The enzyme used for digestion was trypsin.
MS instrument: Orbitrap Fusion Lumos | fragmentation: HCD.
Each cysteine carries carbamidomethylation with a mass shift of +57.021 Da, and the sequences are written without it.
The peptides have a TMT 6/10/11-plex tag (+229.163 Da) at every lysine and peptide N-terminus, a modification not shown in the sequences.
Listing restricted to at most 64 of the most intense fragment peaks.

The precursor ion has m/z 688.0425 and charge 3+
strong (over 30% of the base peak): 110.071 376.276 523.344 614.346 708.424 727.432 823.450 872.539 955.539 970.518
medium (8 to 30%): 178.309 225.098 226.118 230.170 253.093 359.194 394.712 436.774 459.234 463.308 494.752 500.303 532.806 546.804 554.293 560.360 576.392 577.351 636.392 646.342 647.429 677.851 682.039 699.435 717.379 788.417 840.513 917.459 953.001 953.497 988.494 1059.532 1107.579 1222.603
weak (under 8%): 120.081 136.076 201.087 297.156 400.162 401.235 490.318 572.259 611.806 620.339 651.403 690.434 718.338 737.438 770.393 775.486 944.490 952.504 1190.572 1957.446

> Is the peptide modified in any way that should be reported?
No, there is none to report.

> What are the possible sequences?
DLGMAAEAAMPGAALSK
P(correct): 0.99

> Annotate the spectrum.
226.118: int(PGA); 230.170: whole tag; 297.156: int(PGAA); 376.276: y1; 436.774: y7²⁺; 463.308: y2; 576.392: y3; 646.342: b4; 647.429: y4; 682.039: p-H2O³⁺; 717.379: b5; 775.486: y6; 788.417: b6; 872.539: y7; 917.459: b7; 988.494: b8; 1059.532: b9; 1190.572: b10

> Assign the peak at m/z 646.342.
The annotation at m/z 646.342 is b4, which stands for the first 4 residues (DLGM), charge 1+.

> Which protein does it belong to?
Probable 3-hydroxyisobutyrate dehydrogenase-like 3, mitochondrial (At1g71180, Q949M8), residues 272 to 288 (shared; other genes: 2).

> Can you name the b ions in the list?
b4, b5, b6, b7, b8, b9 and b10.

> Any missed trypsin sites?
None present.